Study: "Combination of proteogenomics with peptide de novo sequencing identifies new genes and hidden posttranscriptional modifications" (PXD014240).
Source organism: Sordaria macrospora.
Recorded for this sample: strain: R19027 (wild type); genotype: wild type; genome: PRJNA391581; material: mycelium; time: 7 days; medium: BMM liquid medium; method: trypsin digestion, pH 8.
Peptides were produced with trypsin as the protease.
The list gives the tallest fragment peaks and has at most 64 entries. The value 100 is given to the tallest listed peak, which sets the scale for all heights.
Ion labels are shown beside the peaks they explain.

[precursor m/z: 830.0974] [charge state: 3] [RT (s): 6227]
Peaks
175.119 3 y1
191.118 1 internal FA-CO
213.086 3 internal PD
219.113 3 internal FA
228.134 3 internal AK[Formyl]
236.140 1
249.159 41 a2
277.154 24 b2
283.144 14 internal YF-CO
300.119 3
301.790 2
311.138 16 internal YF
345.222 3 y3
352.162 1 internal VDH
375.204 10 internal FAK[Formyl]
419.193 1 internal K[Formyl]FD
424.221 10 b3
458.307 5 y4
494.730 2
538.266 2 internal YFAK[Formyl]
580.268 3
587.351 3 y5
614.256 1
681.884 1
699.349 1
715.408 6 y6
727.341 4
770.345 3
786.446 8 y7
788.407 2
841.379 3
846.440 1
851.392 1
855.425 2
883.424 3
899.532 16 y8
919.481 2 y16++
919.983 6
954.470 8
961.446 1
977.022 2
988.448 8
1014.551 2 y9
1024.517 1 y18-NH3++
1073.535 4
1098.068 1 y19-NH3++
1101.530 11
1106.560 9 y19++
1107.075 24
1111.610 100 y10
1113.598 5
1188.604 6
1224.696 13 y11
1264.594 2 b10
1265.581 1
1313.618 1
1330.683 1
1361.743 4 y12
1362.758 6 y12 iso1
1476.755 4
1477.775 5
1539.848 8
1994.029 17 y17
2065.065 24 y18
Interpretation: IYFAK[Formyl]FDVDHLPDLAQELGIR
Probability: 90%
Chemical formula: C116H174N28O33; Theoretical neutral mass: 2487.2798 Da; Precursor mass error: -3.8 ppm; Intensity explained: 73%; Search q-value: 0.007; Source protein: Thioredoxin domain-containing protein (SMACR_04684, A0A8S8ZNI7); Species: Sordaria macrospora; Order not shown by the fragments: I1-Y2, F6-D9, G19-I20